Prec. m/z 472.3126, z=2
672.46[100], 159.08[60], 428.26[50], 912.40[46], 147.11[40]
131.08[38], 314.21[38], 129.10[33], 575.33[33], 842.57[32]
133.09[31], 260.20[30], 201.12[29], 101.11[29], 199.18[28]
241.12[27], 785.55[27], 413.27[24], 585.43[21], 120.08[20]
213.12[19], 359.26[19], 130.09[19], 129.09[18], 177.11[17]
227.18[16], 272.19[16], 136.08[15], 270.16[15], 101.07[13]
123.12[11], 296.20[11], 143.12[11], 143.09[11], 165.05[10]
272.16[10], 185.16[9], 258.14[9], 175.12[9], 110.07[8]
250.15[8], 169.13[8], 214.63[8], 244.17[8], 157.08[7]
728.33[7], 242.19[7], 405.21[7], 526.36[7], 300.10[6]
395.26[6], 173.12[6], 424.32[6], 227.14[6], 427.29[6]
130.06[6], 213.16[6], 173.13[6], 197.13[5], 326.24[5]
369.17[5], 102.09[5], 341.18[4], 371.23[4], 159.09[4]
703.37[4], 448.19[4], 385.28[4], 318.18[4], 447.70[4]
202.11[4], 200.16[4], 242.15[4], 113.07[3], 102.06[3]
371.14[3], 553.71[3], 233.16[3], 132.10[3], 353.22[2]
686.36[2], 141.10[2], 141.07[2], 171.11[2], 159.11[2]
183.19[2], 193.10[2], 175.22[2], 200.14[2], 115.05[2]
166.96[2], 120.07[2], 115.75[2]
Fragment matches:
147.11  y1
260.20  y2
359.26  y3
585.43  y5
672.46  y6
785.55  y7
842.57  y8
159.08  b2
272.16  b3
129.10  y1-H2O
130.09  y1-NH3
242.19  y2-H2O
413.27  y8-NH3^2
141.07  b2-H2O
341.18  b4-H2O
131.08  a2
244.17  a3
258.14  int(GLS)
296.20  int(LSL-H2O)
314.21  int(LSL)
326.24  int(LLV)
371.23  int(GLSL)
427.29  int(LSLL)
101.11  immonium K
Proposed peptides:
- TGLSLLVLK (prob. 0.99)
Molecular formula: C44H82N10O12
Calculated mass: 942.6114 Da
Error: -0.8 ppm
Share of listed intensity explained: 47%
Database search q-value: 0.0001
From protein: Epiplakin isoform X1 (eppk1, A0AC58HX54)
Position in protein: 5467-5475
Precursor neutral mass: 942.611 Da

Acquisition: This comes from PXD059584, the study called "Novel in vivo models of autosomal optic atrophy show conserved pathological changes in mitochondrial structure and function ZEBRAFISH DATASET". The sample derives from Danio rerio. Recorded for this sample: material: larval heads. Proteolytic enzyme: trypsin. The data come from Q Exactive. Where isotope peaks gave a fragment's charge, it was converted to its singly charged m/z.